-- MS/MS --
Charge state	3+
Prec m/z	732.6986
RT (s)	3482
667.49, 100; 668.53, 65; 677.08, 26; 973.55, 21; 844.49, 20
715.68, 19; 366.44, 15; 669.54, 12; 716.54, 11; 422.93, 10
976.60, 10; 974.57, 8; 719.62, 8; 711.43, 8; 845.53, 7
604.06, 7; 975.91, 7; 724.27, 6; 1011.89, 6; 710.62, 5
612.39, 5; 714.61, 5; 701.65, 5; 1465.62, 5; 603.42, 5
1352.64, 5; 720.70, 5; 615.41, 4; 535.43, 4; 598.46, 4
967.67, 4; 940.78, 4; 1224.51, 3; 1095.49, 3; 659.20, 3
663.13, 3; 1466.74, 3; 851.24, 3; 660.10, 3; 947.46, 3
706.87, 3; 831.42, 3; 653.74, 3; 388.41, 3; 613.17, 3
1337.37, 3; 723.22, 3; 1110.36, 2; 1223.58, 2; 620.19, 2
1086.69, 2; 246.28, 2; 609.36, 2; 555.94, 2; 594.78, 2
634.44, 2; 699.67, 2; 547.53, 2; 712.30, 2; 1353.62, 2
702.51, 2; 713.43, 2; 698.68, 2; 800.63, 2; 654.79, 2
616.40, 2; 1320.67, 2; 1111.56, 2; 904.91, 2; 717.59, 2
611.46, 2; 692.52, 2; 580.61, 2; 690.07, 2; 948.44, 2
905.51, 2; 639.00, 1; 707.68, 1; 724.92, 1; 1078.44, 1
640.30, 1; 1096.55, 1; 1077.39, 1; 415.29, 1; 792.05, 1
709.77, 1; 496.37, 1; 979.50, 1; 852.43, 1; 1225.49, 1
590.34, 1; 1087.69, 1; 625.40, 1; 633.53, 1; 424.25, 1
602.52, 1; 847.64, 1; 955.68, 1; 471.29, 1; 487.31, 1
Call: KDGNSINAM(+15.99)YLELPVM(+15.99)AAAR
How sure: 0.99
PTMs: oxidation on M9 and oxidation on M16; Formula: C93H154N26O31S2; Explained intensity: 31%; Backbone bonds with an ion: 10 of 19; Measured neutral mass: 2195.074 Da; Order not shown by the fragments: K1-I6, N7-M9, A19-R20
Fragment matches:
| m/z | ion |
|---|---|
| 246.28 | y2 |
| 366.44 | y7(2+) |
| 388.41 | y4 |
| 422.93 | y8(2+) |
| 555.94 | b10(2+) |
| 612.39 | b11(2+) |
| 615.41 | b6 |
| 634.44 | y6 |
| 677.08 | b12(2+) |
| 711.43 | b7-18 |
| 831.42 | b15(2+) |
| 844.49 | y8 |
| 845.53 | y8 M+1 |
| 947.46 | b9 |
| 948.44 | b9 M+1 |
| 973.55 | y9 |
| 974.57 | y9 M+1 |
| 975.91 | b18(2+) |
| 1086.69 | y10 |
| 1087.69 | y10 M+1 |
| 1110.36 | b10 |
| 1111.56 | b10 M+1 |
| 1223.58 | b11 |
| 1352.64 | b12 |
| 1353.62 | b12 M+1 |
| 1465.62 | b13 |
| 1466.74 | b13 M+1 |

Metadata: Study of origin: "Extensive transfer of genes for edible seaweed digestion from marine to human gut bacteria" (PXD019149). The sample was prepared from Bacteroides thetaiotaomicron. Sample conditions: strain: 3731. Digestion: trypsin. Precursors were fragmented using CID; instrument: LTQ Orbitrap Classic. Fragment masses are of low resolution, good to about 0.5 m/z.